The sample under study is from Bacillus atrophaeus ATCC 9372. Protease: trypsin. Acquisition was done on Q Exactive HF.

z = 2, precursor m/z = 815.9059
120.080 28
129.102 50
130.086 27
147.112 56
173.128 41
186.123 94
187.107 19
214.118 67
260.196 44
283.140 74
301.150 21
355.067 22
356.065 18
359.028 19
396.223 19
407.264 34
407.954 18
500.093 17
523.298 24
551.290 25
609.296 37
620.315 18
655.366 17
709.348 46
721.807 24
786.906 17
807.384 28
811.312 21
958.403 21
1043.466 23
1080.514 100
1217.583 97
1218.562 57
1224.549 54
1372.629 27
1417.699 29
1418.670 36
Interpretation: NVSIHSDDNLEFLK
Confidence: almost certain
Elemental formula: C71H111N19O25 | From protein: Na+-efflux ABC transporter (ATP-binding protein) (BATR1942_02570, A0ABM5LU78) | Position in protein: 224-237 | Taxon: Bacillus atrophaeus | Order taken from the database: N1-V2, S6-E11
Identified fragments:
120.080 28 immonium F
129.102 50 y(1)-H2O+
130.086 27 y(1)-NH3+
147.112 56 y(1)+
173.128 41 n/a
186.123 94 a(2)+
187.107 19 internal VS
214.118 67 b(2)+
260.196 44 y(2)+
283.140 74 b(3)-H2O+
301.150 21 b(3)+
355.067 22 n/a
356.065 18 n/a
359.028 19 n/a
396.223 19 b(4)-H2O+
407.264 34 y(3)+
407.954 18 n/a
500.093 17 n/a
523.298 24 a(5)+
551.290 25 b(5)+
609.296 37 y(10)++
620.315 18 b(6)-H2O+
655.366 17 n/a
709.348 46 y(12)++
721.807 24 n/a
786.906 17 n/a
807.384 28 precursor-NH3++
811.312 21 n/a
958.403 21 n/a
1043.466 23 n/a
1080.514 100 y(9)+
1217.583 97 y(10)+
1218.562 57 n/a
1224.549 54 b(11)+
1372.629 27 n/a
1417.699 29 y(12)+
1418.670 36 n/a